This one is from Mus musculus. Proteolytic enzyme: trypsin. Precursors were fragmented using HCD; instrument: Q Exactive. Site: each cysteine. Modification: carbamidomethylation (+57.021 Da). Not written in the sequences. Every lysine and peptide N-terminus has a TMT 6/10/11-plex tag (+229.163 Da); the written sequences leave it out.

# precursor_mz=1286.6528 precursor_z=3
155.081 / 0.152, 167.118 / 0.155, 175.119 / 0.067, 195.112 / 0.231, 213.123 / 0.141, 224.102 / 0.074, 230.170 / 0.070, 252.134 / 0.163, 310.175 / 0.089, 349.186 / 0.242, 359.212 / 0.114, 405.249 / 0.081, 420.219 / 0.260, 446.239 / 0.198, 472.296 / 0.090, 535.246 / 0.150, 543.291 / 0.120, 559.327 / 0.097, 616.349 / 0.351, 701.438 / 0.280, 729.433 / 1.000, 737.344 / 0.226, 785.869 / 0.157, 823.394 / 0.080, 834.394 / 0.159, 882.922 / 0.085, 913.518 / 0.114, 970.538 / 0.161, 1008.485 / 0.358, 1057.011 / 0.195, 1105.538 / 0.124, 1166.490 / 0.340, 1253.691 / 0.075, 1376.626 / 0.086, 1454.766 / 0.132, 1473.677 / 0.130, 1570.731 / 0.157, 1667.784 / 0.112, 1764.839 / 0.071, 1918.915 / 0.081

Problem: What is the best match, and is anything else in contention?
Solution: ELSGLPSGPSVGSGPPPPPPGPPPPPIPTSSGSDDSASR (confidence 99%)

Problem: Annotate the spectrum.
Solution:
175.119  y1
420.219  y4
535.246  y5
1166.490  y12
1376.626  y14
1473.677  y15
737.344  y15++
1570.731  y16
785.869  y16++
1667.784  y17
834.394  y17++
1764.839  y18
882.922  y18++
1918.915  y20
1008.485  y21++
1057.011  y22++
1105.538  y23++
359.212  b1
472.296  b2
559.327  b3
616.349  b4
729.433  b5
913.518  b7
970.538  b8
1253.691  b11
1454.766  b14
701.438  a5
155.081  internal-GP
167.118  internal-PP-CO
195.112  internal-PP
252.134  internal-GPP
349.186  internal-GPPP
405.249  internal-PPPI
446.239  internal-PPPPG
543.291  internal-PPPPPG
230.170  whole tag

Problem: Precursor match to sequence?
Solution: m/z (calc) = 1286.6513; error = +1.1 ppm.